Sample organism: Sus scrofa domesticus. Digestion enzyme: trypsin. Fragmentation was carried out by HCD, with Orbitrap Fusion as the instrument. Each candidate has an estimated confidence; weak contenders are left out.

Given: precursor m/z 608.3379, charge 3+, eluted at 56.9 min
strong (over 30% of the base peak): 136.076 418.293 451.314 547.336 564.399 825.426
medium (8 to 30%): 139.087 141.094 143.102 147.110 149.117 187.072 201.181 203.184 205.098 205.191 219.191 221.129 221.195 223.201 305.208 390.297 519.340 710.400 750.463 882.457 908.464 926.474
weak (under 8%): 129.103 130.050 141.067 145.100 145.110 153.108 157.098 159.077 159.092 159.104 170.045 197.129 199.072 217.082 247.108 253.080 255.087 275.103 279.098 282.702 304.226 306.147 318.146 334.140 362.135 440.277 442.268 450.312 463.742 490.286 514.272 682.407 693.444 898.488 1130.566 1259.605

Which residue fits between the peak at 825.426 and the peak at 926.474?
The observed gap, 101.048, agrees with the residue mass of threonine (T), 101.048.

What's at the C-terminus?
K (lysine).

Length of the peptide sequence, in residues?
10 residues long.

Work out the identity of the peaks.
- 451.314: y(1) +K[iTRAQ8plex]
- 564.399: y(2) +L
- 282.702: y(2)²⁺
- 693.444: y(3) +E
- 750.463: y(4) +G
- 418.293: b(1) +[iTRAQ8plex]-I
- 547.336: b(2) +E
- 710.400: b(3) +Y
- 825.426: b(4) +D
- 926.474: b(5) +T
- 1130.566: b(7) +FG
- 1259.605: b(8) +E
- 908.464: b(5)-H2O
- 390.297: a(1)
- 519.340: a(2)
- 682.407: a(3)
- 159.077: int(GE-CO)
- 187.072: int(GE)
- 199.072: int(DT-H2O)
- 205.098: int(FG)
- 217.082: int(DT)
- 279.098: int(YD)
- 334.140: int(FGE)
- 136.076: imm Y

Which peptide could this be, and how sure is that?
[iTRAQ8plex]-IEYDTFGELK[iTRAQ8plex] [99%]

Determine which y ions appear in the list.
y1, y2, y3 and y4.

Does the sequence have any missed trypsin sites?
No site was missed.